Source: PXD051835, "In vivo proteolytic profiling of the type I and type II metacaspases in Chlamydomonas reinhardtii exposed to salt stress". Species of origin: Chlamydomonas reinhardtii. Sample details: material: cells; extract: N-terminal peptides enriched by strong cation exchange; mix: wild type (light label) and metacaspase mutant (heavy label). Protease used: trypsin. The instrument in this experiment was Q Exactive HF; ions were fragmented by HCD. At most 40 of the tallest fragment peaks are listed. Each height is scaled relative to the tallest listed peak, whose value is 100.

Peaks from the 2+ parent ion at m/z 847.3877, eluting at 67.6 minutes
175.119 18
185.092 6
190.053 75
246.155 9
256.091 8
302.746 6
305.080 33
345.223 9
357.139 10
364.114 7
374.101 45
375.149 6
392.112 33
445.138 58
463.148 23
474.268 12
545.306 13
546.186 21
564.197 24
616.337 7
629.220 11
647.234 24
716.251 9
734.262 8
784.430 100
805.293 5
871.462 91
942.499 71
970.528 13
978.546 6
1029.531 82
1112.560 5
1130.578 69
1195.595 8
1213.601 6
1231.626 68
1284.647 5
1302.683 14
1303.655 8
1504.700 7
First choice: [+42.0106]-M[+15.9949]DSATTSASPAAAEVAR
Reliability: almost certain, 99%
Other contenders: n/a
Molecular formula: C67H112N20O29S; Theoretical neutral mass: 1692.7625 Da; Explained intensity: 89%; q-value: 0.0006; Species: Chlamydomonas reinhardtii; Precursor neutral mass: 1692.761 Da; Order not fixed by the main ion series: P10-A11
Labelled peaks:
y1: 175.119
internal SP: 185.092
b1: 190.053
y2: 246.155
b2: 305.080
y3: 345.223
a3: 364.114
b3-H2O: 374.101
internal DSAT: 375.149
b3: 392.112
b4-H2O: 445.138
b4: 463.148
y4: 474.268
y5: 545.306
b5-H2O: 546.186
b5: 564.197
y6: 616.337
b6-H2O: 647.234
b7-H2O: 734.262
y8: 784.430
y9: 871.462
y10: 942.499
y11: 1029.531
y12-H2O: 1112.560
y12: 1130.578
y13: 1231.626
y14-H2O: 1284.647